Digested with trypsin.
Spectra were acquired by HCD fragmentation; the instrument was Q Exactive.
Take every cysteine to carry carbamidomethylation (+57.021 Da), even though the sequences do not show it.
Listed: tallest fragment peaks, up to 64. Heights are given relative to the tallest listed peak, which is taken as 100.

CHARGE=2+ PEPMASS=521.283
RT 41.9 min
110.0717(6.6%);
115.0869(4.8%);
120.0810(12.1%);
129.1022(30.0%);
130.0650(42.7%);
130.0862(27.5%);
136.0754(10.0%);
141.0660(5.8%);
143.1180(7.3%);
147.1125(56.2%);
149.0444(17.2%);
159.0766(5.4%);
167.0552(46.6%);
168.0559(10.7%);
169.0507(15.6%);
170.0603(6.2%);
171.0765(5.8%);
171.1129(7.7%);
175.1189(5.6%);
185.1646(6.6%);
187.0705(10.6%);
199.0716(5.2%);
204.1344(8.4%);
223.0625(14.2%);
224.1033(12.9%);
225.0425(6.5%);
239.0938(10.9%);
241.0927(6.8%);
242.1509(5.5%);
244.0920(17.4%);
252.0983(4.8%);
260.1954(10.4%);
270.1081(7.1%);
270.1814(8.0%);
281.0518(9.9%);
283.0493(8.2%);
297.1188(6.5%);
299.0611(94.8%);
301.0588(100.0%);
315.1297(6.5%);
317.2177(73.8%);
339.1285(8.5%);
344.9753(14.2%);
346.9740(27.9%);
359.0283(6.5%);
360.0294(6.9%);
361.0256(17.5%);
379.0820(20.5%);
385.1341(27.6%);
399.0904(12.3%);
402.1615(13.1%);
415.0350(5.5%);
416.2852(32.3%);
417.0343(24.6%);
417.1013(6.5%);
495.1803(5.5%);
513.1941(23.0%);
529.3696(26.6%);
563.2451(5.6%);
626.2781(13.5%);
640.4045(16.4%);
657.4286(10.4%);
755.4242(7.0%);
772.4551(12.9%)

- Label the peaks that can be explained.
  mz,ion
147.11,y1+ +K
260.20,y2+ +L
317.22,y3+ +G
416.29,y4+ +V
529.37,y5+ +L
657.43,y6+ +Q
772.46,y7+ +D
199.07,b2+ +[Gln->pyro-Glu]-QS
270.11,b3+ +A
385.13,b4+ +D
513.19,b5+ +Q
626.28,b6+ +L
129.10,y1-H2O+
130.09,y1-NH3+
640.40,y6-NH3+
755.42,y7-NH3+
252.10,b3-H2O+
495.18,b5-H2O+
171.08,a2+
270.18,internal LVG
315.13,internal ADQ
402.16,internal SADQ

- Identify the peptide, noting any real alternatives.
  [Gln->pyro-Glu]-QSADQLVGLK - 0.99

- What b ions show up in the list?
  b2, b3, b4, b5 and b6.

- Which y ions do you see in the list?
  y1, y2, y3, y4, y5, y6 and y7.